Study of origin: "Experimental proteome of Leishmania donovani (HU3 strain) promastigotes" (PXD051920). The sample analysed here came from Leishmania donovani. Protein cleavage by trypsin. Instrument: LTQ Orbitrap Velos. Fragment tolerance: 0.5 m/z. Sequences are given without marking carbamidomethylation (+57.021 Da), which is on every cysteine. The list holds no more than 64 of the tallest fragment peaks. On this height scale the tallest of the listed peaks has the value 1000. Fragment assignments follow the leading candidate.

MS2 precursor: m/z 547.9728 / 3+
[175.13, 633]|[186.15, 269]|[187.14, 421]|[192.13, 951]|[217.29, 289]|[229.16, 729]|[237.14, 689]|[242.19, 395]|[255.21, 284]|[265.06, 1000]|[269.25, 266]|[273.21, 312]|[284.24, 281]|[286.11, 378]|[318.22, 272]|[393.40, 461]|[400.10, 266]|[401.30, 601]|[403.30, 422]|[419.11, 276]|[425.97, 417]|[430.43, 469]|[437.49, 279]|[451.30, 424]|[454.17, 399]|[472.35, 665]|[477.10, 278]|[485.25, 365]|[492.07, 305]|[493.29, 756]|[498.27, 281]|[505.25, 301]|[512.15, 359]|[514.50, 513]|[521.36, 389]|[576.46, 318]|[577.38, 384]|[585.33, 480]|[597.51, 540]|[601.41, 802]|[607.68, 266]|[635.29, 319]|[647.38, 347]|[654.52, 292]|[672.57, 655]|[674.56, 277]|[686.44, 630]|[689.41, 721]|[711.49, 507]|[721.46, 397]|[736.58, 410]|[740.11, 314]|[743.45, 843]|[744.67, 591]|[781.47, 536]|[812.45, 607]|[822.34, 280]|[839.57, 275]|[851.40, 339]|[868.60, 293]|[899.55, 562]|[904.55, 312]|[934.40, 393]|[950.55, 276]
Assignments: [(175.13, "y1 +R"), (401.30, "y3 +LL"), (472.35, "y4 +A"), (601.41, "y5 +E"), (672.57, "y6 +A"), (899.55, "y9 +GVA"), (689.41, "y13 2+"), (740.11, "y14 2+ +T"), (265.06, "b2 +YT"), (493.29, "b4 +VE"), (521.36, "b10 2+"), (654.52, "y6-H2O"), (237.14, "a2"), (743.45, "y7 or b6")]
Candidates:
* YTVELHGVAAEALLR, 0.99
Modifications: none | Precursor error: +4.8 ppm | Explained intensity: 31% | Backbone bonds with an ion: 9 of 14 | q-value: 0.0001 | Precursor neutral mass: 1640.897 Da | Stretches of unproven order: V3-E4, L5-H6, G7-A9